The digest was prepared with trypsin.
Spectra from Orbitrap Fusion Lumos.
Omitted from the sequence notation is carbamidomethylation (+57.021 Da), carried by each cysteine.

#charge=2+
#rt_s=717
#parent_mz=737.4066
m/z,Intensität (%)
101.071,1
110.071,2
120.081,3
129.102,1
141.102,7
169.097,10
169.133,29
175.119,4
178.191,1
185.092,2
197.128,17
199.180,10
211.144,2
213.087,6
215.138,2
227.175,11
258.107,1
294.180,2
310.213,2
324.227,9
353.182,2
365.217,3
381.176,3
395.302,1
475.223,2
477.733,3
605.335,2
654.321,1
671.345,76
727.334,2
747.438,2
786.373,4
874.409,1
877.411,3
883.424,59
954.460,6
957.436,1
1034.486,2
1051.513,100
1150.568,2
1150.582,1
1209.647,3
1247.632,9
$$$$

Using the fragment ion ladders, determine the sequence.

With a charge of 2+, the precursor at m/z 737.4066 amounts to 1472.799 Da as a neutral molecule.

The y series goes from the C-terminus, and its starting value is water plus a proton (19.018):
y1 175.119: +156.101 = R
y ion 475.223: +300.104 = maybe H + Y, or N + W; order not shown
y ion 671.345: +196.122 = maybe P + V; order not shown
y ion 786.373: +115.028 = D
y ion 883.424: +97.051 = P
y ion 954.460: +71.036 = A
y ion 1051.513: +97.053 = P
y ion 1150.582: +99.069 = V
y ion 1247.632: +97.050 = P
End of the y ladder to MH+: 226.17 = maybe L/I + L/I

We read the b series from the N-terminus, starting from a proton (1.007):
b2 227.175: +226.168 = maybe L/I + L/I
b3 324.227: +97.052 = P

These singly charged ions give only part of the sequence: {226.168}PVPAPD{196.122}{300.104}R.

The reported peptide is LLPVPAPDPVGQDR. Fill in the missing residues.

226.168 Da is LL, whose residues add up to 226.168.
196.122 Da is PV, whose residues add up to 196.121.
300.104 Da is GQD, whose residues add up to 300.107.
The peptide's calculated mass is 1472.799 Da.

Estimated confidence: confident
Marked peaks: 175.119 y1 | 475.223 y4 | 671.345 y6 | 786.373 y7 | 883.424 y8 | 954.460 y9 | 477.733 y9 2+ | 1051.513 y10 | 1150.582 y11 | 1247.632 y12 | 227.175 b2 | 324.227 b3 | 654.321 y6-NH3 | 1034.486 y10-NH3 | 199.180 a2 | 141.102 int(PA-CO) | 169.097 int(PA) | 169.133 int(PV-CO) | 185.092 int(PD-CO) | 197.128 int(PV) | 211.144 int(LP) | 213.087 int(PD) | 294.180 int(PVP) | 310.213 int(LPV) | 365.217 int(PVPA) | 381.176 int(PAPD) | 101.071 immonium Q